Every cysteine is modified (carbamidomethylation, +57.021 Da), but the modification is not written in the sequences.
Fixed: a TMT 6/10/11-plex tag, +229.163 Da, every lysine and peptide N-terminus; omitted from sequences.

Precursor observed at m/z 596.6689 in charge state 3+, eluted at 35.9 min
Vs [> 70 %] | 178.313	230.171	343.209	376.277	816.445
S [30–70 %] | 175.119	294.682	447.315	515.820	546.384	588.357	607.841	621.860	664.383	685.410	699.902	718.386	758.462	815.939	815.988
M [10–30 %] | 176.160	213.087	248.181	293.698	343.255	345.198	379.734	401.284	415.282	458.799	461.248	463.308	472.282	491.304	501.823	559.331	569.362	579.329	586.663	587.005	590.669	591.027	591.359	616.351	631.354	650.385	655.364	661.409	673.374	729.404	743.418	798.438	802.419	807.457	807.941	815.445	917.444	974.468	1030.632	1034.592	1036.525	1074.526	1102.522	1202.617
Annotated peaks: 175.119 y1 +R | 461.248 y4 +ASQ | 631.354 y6 +GL | 718.386 y7 +S | 1202.617 y13 | 343.255 b1 +L | 293.698 b3++ +SR | 579.329 b10++ | 607.841 b11++ +G | 664.383 b12++ +L | 699.902 b13++ +A | 743.418 b14++ +S | 569.362 b3-NH3 | 798.438 b15-H2O++ | 590.669 precursor-H2O+++ | 230.171 intact tag
First choice: LSRPGSGSVSGLASQR (0.99)
Calculated mass: 1786.9852 Da; Matched intensity: 27%; Backbone bonds with an ion: 9 of 15; Residues whose order the peaks leave open: S2-R3, P4-V9
Likely co-fragmented peptide: TLDGGEDGQPPDK (3+), giving 376.277 y1 | 491.304 y2 | 559.331 b3 | 588.357 y3 | 616.351 b4 | 673.374 b5 | 685.410 y4 | 802.419 b6 | 917.444 b7 | 974.468 b8 | 1102.522 b9

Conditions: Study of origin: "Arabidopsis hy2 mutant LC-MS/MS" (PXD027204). The sample was obtained from Arabidopsis thaliana. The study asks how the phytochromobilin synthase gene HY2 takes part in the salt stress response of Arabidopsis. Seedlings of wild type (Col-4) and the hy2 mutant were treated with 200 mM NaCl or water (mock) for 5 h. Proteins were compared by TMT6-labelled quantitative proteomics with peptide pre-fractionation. Sample details: strain: Col-4; material: seedlings; genotype: wild type; medium: half-strength Murashige and Skoog, 1% sucrose, agar; fraction: 5. enzyme=trypsin. The spectra come from Orbitrap Fusion Lumos, and fragmentation was by HCD.